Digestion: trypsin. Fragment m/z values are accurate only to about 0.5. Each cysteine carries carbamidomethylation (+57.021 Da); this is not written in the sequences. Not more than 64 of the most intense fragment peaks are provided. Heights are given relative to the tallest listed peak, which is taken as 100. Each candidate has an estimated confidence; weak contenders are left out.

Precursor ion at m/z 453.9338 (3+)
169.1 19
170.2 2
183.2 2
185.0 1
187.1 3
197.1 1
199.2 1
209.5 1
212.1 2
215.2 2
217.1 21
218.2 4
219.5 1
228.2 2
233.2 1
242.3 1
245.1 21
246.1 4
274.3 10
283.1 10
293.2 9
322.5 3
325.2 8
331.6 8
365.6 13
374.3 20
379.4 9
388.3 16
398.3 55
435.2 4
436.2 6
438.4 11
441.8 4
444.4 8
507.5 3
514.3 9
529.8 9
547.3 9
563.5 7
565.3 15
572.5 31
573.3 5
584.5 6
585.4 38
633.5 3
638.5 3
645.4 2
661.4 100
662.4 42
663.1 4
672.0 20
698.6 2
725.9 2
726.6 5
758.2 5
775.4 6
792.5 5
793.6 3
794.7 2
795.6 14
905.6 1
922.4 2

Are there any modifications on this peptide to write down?
Yes, it carries a heavy SILAC label on K12.

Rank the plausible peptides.
QGHLEPIFILGK[+8.0142] (99%)

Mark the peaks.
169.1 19 b2-NH3
170.2 2 ?
183.2 2 ?
185.0 1 ?
187.1 3 ?
197.1 1 ?
199.2 1 ?
209.5 1 ?
212.1 2 ?
215.2 2 ?
217.1 21 ?
218.2 4 ?
219.5 1 ?
228.2 2 ?
233.2 1 ?
242.3 1 ?
245.1 21 ?
246.1 4 ?
274.3 10 ?
283.1 10 b5 2+
293.2 9 y5 2+
322.5 3 ?
325.2 8 y3
331.6 8 b6 2+
365.6 13 ?
374.3 20 ?
379.4 9 b7-H2O 2+
388.3 16 b7 2+
398.3 55 y7 2+
435.2 4 ?
436.2 6 b4
438.4 11 y4
441.8 4 ?
444.4 8 ?
507.5 3 ?
514.3 9 ?
529.8 9 ?
547.3 9 b5-H2O
563.5 7 ?
565.3 15 b5
572.5 31 ?
573.3 5 ?
584.5 6 ?
585.4 38 y5
633.5 3 ?
638.5 3 ?
645.4 2 ?
661.4 100 ?
662.4 42 ?
663.1 4 ?
672.0 20 ?
698.6 2 y6
725.9 2 ?
726.6 5 ?
758.2 5 ?
775.4 6 b7
792.5 5 ?
793.6 3 ?
794.7 2 ?
795.6 14 y7
905.6 1 ?
922.4 2 ?